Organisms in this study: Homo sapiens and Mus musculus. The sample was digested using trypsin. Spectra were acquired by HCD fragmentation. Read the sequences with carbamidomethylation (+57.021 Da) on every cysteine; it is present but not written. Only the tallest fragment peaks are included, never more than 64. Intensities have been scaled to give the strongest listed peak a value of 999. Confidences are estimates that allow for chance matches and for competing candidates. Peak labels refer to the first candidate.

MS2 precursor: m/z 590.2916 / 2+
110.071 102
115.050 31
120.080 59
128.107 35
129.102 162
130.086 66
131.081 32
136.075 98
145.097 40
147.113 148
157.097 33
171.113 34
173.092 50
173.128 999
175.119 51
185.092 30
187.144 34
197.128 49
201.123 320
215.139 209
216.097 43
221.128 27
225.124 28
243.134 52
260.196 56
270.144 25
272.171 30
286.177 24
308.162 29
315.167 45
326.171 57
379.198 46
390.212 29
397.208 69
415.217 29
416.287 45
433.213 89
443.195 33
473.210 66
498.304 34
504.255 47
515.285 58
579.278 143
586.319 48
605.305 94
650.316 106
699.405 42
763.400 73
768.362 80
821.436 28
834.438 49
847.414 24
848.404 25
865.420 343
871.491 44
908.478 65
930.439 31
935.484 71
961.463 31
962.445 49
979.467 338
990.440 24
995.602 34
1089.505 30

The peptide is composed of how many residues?
10 residues in total.

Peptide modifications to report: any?
No, none to report.

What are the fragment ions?
147.113 -> y1 +K, 390.212 -> y3 +GW, 504.255 -> y4 +N, 605.305 -> y5 +T, 768.362 -> y6 +Y, 865.420 -> y7 +P, 433.213 -> y7^2+, 979.467 -> y8 +N, 201.123 -> b2 +TV, 315.167 -> b3 +N, 129.102 -> y1-H2O, 130.086 -> y1-NH3, 847.414 -> y7-H2O, 961.463 -> y8-H2O, 962.445 -> y8-NH3, 173.128 -> a2, 216.097 -> internal TN, 136.075 -> imm. Y

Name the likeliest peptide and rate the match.
TVNPYTNGWK (99%)

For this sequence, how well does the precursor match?
-2.9 ppm, based on a calculated m/z of 590.2933.